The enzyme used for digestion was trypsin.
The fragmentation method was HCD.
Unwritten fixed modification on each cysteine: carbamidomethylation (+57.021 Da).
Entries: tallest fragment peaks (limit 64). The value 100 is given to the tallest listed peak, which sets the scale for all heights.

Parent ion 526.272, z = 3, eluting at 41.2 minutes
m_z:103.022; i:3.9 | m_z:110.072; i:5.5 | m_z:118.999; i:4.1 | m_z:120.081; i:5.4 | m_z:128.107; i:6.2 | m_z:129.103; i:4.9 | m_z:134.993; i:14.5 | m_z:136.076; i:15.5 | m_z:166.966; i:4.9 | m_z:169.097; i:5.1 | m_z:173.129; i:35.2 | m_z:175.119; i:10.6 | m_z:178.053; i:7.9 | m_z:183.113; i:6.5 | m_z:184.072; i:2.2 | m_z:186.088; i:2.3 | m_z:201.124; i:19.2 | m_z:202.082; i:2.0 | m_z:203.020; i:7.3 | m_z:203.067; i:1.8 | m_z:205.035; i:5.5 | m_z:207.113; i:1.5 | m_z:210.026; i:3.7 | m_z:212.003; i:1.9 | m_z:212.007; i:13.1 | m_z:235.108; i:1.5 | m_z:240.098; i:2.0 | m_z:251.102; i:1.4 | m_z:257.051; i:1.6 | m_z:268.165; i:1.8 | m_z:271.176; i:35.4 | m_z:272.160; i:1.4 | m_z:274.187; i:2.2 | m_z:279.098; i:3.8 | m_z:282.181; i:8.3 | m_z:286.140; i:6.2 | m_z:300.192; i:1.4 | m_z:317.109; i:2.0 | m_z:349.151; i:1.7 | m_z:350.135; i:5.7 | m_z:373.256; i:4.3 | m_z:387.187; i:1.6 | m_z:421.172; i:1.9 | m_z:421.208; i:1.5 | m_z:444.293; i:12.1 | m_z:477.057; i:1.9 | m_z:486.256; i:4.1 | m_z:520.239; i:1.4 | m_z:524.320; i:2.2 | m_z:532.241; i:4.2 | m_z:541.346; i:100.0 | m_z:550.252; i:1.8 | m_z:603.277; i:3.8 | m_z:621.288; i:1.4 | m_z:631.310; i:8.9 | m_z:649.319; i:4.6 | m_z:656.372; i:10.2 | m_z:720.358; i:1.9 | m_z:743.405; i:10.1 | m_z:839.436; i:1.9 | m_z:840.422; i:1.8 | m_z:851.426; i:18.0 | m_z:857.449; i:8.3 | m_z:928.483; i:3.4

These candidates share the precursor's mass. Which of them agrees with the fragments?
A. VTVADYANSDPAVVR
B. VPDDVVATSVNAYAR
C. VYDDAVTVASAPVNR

Answer: A

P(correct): 99%
Fragment assignments: 175.119 y1; 274.187 y2; 373.256 y3; 444.293 y4; 541.346 y5; 271.176 y5^2; 656.372 y6; 743.405 y7; 857.449 y8; 928.483 y9; 201.124 b2; 300.192 b3; 486.256 b5; 649.319 b6; 720.358 b7; 524.320 y5-NH3; 839.436 y8-H2O; 840.422 y8-NH3; 183.113 b2-H2O; 282.181 b3-H2O; 631.310 b6-H2O; 173.129 a2; 169.097 PA internal; 184.072 NS-H2O internal; 186.088 AN internal; 202.082 NS internal; 203.067 SD internal; 207.113 YA-CO internal; 235.108 YA internal; 251.102 DY-CO internal; 268.165 PAV internal; 272.160 TVA internal; 279.098 DY internal; 286.140 VAD internal; 317.109 NSD internal; 349.151 YAN internal; 350.135 ADY internal; 387.187 TVAD internal; 421.172 ADYA internal; 136.076 imm Y